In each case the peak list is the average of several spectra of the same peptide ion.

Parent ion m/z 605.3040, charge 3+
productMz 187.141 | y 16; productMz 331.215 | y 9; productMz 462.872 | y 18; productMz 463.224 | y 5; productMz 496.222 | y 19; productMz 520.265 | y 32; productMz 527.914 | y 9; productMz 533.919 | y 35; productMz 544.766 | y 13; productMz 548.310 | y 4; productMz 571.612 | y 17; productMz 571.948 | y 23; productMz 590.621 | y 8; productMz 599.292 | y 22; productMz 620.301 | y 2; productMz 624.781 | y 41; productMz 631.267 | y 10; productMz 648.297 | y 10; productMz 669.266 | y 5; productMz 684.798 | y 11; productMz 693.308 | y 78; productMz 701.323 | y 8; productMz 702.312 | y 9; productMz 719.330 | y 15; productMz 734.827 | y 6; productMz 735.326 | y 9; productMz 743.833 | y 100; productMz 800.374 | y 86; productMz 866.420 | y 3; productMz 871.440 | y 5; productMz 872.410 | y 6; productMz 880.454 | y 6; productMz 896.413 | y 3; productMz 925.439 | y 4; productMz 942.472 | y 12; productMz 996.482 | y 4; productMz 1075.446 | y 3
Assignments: y2 (331.215); y5 (648.297); y6 (719.330); y10++ (544.766); y11++ (624.781); y12++ (693.308); y13++ (743.833); y13+++ (496.222); y14++ (800.374); y14+++ (533.919); y15+++ (571.612); b8 (925.439); b8++ (463.224); b9 (996.482); y5-NH3 (631.267); y6-H2O (701.323); y6-NH3 (702.312); y8-NH3 (872.410); y12-NH3++ (684.798); y13-H2O++ (734.827); y13-NH3++ (735.326); b5-H2O (548.310); a2 (187.141); precursor-H2O+++ (599.292); y15+++ M+1 (571.948)
Putative peptide: TLLTHC[+57.0215]AQAVASDDRR
Posterior probability: 99%
Not ruled out: none
Molecular formula: C73H124N26O26S | Theoretical neutral mass: 1812.8901 Da | Cleavages seen: 11 of 15 | Residues the ladder does not order: A7-Q8, S12-D14

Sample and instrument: The sample comes from Zea mays. The spectra were recorded with CID fragmentation.